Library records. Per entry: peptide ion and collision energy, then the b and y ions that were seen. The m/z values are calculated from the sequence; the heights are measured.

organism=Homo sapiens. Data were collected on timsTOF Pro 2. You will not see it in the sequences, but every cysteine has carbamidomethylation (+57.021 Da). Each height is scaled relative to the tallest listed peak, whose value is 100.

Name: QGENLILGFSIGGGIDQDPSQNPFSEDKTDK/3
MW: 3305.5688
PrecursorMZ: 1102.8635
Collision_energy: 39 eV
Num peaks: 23
262.140 53 y2
315.130 24 b3
491.282 54 y4
533.756 100 y9^2
542.257 94 b5
590.778 50 y10^2
606.309 40 y5
654.807 38 y11^2
655.341 21 b6
746.849 29 y13^2
768.425 33 b7
1059.547 12 b10
1066.505 11 y9
1067.980 33 y20^2
1168.038 55 y22^2
1241.572 81 y23^2
1270.083 25 y24^2
1326.625 21 y25^2
1383.167 66 y26^2
1439.709 22 y27^2
1496.730 62 y28^2
1571.806 24 b16
1589.762 58 y30^2

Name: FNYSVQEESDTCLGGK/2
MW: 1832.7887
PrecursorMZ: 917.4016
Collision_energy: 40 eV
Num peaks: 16
261.156 100 y3
262.119 35 b2
374.240 10 y4
425.182 43 b3
512.214 44 b4
534.270 57 y5
635.318 42 y6
739.341 32 b6
868.384 76 b7
966.420 50 y9
1084.458 11 b9
1095.462 86 y10
1223.521 15 y11
1322.589 10 y12
1409.621 13 y13
1573.647 34 b13

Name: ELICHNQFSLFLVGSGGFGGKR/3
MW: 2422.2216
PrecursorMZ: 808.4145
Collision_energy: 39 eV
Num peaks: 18
448.208 55 b7^2
461.249 19 y10^2
517.791 58 y11^2
521.742 85 b8^2
564.325 35 y5
565.258 71 b9^2
621.347 32 y6
621.800 100 b10^2
678.368 39 y7
695.335 14 b11^2
767.350 55 b6
822.422 93 y9
921.490 71 y10
954.497 100 y18^2
1034.574 14 y11
1181.643 30 y12
1242.594 16 b10
1389.662 22 b11

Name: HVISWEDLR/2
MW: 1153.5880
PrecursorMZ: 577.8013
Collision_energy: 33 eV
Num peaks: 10
237.135 100 b2
288.203 77 y2
350.219 78 b3
437.251 33 b4
718.352 62 y5
805.384 53 y6
867.400 17 b7
918.468 97 y7
980.484 20 b8
1017.536 47 y8

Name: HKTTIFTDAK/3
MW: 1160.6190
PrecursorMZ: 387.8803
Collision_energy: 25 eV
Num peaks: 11
218.150 77 y2
266.161 46 b2
333.177 100 y3
367.209 34 b3
398.216 9 y7^2
415.232 8 b7^2
434.225 69 y4
468.257 41 b4
472.745 41 b8^2
581.293 42 y5
581.341 27 b5

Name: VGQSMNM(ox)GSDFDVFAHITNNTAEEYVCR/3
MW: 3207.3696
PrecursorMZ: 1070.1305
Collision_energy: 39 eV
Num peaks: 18
503.228 48 b5
597.281 47 y4
617.271 91 b6
726.324 30 y5
735.338 13 y12^2
764.307 30 b7
926.404 16 y7
926.903 43 b17^2
962.455 25 y16^2
1023.387 28 b10
1141.494 65 y9
1285.482 56 b12
1296.560 71 y22^2
1353.582 27 y23^2
1356.585 100 y11
1419.102 27 y24^2
1462.618 38 y25^2
1677.765 29 y14

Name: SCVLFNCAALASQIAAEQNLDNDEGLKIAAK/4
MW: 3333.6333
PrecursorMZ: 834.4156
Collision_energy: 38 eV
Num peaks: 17
289.187 60 y3
347.138 35 b3
415.261 52 y8^2
460.222 58 b4
529.796 93 y10^2
721.334 42 b6
829.423 100 y15^2
864.942 59 y16^2
881.364 45 b7
900.460 63 y17^2
952.402 41 b8
957.002 72 y18^2
1023.439 9 b9
1064.548 36 y20^2
1156.608 45 y22^2
1173.611 41 y11
1192.127 77 y23^2

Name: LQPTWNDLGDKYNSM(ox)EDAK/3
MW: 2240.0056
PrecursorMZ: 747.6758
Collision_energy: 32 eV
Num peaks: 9
242.150 74 b2
551.248 57 y9^2
609.255 13 y5
696.287 49 y6
810.330 34 y7
951.912 51 y16^2
973.393 13 y8
1000.439 100 y17^2
1101.488 90 y9

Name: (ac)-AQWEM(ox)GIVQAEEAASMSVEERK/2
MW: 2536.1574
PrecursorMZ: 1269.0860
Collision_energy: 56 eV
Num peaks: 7
973.445 60 b8
1101.503 38 b9
1172.541 44 b10
1301.583 86 b11
1365.631 16 y12
1436.669 100 y13
1564.727 29 y14

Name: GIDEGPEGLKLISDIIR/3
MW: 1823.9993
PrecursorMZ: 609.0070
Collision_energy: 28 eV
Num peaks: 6
603.346 90 y5
677.409 45 y12^2
705.919 74 y13^2
716.430 34 y6
827.954 100 y15^2
957.609 23 y8

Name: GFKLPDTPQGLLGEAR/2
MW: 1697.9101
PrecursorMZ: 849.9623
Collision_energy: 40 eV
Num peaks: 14
333.192 69 b3
432.220 10 y4
446.276 100 b4
543.329 11 b5
658.356 7 b6
715.410 14 y7
759.404 31 b7
843.468 4 y8
940.521 27 y9
1041.536 11 b10
1041.569 9 y10
1156.596 10 y11
1253.648 43 y12
1366.733 21 y13

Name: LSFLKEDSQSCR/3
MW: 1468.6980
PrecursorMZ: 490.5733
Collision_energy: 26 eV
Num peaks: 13
335.150 92 y2
422.182 42 y3
505.222 90 y8^2
550.240 44 y4
561.764 69 y9^2
635.298 100 y10^2
637.272 20 y5
648.300 30 b11^2
678.814 62 y11^2
752.299 30 y6
881.342 31 y7
1009.437 19 y8
1122.521 19 y9